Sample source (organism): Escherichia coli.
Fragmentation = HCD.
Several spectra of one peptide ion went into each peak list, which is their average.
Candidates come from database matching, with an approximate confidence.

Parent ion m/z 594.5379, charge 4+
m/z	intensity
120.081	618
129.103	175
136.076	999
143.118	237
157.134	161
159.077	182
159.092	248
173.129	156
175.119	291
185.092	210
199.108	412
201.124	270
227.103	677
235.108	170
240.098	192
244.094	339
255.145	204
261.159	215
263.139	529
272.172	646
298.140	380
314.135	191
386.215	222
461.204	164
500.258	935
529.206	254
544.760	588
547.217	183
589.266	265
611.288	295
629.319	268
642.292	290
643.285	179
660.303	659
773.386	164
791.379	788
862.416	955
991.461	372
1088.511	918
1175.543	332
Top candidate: LSMEQAIADAGLSPEAYQNNPR - 0.99
Calculated mass: 2374.1223 Da; Bond coverage: 14 of 21; Source protein: 3-oxoacyl-[acyl-carrier-protein] synthase 1 (fabB, P0A953); Species: Escherichia coli
Assigned peaks: [(136.076, "Imm-Y"), (173.129, "a2"), (175.119, "y1"), (185.092, "SP internal"), (199.108, "PE-CO internal"), (201.124, "b2"), (227.103, "PE internal"), (235.108, "AY internal"), (244.094, "DAG internal"), (255.145, "y2-NH3"), (272.172, "y2"), (298.140, "PEA internal"), (314.135, "SPE internal"), (386.215, "y3"), (461.204, "b4"), (500.258, "y4"), (544.760, "y9^2"), (589.266, "b5"), (611.288, "y5-NH3"), (642.292, "b6-H2O"), (643.285, "b6-H2O M+1"), (660.303, "b6"), (773.386, "b7"), (791.379, "y6"), (862.416, "y7"), (991.461, "y8"), (1088.511, "y9"), (1175.543, "y10")]